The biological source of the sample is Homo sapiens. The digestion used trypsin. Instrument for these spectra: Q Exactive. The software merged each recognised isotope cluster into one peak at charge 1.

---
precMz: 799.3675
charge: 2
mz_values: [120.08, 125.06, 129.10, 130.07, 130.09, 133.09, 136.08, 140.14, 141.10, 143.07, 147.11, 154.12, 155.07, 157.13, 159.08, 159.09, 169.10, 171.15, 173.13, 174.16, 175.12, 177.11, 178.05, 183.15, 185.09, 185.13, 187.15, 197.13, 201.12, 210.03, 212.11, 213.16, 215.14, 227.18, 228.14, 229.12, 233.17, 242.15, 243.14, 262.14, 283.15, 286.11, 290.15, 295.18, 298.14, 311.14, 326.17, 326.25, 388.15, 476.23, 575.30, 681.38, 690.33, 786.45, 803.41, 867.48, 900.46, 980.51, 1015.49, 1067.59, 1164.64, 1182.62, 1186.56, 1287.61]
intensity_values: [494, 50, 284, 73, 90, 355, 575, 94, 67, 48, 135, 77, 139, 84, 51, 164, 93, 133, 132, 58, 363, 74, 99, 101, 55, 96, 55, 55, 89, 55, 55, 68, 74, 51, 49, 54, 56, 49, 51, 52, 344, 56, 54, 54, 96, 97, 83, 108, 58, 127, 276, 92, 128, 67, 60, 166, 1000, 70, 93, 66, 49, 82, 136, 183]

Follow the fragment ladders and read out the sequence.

Charge 2+ and m/z 799.3675 put the neutral mass of the precursor at 1596.720 Da.

With water plus a proton (19.018) as the starting point, the y ladder from the C-terminus reads:
y1 175.12: +156.10 = R
y2 290.15: +115.03 = D
y3 476.23: +186.08 = W
y4 575.30: +99.07 = V
y5 690.33: +115.03 = D
y6 803.41: +113.08 = L/I
y7 900.46: +97.05 = P
y8 1015.49: +115.03 = D
y10 1186.56: +171.07 = a gap consistent with G + N
y11 1287.61: +101.05 = T
Interval from the last y ion to the full peptide (MH+): 310.12 = a gap consistent with F + Y, or M(+15.99) + Y

So far the sequence reads {310.12}T{171.07}DPLDVWDR, with masses in place of the unread parts. Any L could be I.

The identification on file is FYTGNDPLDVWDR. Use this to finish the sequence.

310.12: FY, 310.132 by calculation
171.07: GN, 171.064 by calculation
The peptide's calculated mass is 1596.721 Da.

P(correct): 0.99
Peak annotations:
120.08 → imm(F)
136.08 → imm(Y)
159.08 → int. TG
159.09 → imm(W)
175.12 → y1
201.12 → int. LD-28
229.12 → int. LD
283.15 → a2
290.15 → y2
311.14 → b2
326.17 → int. DPL
388.15 → int. TGND
476.23 → y3
575.30 → y4
690.33 → y5
803.41 → y6
900.46 → y7
1015.49 → y8
1186.56 → y10
1287.61 → y11